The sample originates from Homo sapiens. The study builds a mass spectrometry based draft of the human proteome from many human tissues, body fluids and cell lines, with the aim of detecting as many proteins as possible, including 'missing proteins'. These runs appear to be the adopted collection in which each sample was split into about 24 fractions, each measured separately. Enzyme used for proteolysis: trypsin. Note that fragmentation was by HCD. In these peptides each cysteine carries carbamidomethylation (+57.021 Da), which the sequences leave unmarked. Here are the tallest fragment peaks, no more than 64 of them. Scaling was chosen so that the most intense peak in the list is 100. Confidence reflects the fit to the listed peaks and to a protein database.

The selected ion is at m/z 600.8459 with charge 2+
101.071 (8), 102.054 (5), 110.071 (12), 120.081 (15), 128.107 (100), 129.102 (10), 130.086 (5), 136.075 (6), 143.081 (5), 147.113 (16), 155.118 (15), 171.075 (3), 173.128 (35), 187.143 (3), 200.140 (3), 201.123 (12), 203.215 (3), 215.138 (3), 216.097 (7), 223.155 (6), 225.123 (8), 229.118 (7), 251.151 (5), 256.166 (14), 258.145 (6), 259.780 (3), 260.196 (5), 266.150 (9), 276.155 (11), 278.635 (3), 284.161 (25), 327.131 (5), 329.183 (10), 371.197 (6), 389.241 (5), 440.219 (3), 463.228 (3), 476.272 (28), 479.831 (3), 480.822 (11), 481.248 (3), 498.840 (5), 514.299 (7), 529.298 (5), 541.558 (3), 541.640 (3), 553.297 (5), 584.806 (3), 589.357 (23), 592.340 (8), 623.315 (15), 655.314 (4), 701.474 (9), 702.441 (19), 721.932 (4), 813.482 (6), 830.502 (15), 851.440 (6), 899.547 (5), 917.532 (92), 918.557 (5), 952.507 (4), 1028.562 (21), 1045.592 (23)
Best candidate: (ac)-LQSQLLSIEK
ID confidence: 0.50
Close rivals: (ac)-LQSQLLSLEK - 0.50
The sequence fits with Ile and with Leu.
Neutral mass: 1199.677 Da
Fragment ions for the first candidate: 128.11 = a1; 917.53 = y8; 173.13 = int. LS-28; 476.27 = y4; 284.16 = b2; 589.36 = y5; 1045.59 = y9; 1028.56 = y9-17; 702.44 = y6; 147.11 = y1; 830.50 = y7; 256.17 = a2; 201.12 = int. LS; 276.16 = y2; 329.18 = int. SQL; 129.10 = y1-18; 266.15 = b2-18; 101.07 = Q immonium; 216.10 = int. QS; 514.30 = y9-18^2+; 258.15 = y2-18; 371.20 = b3; 389.24 = y3; 130.09 = y1-17; 102.05 = E immonium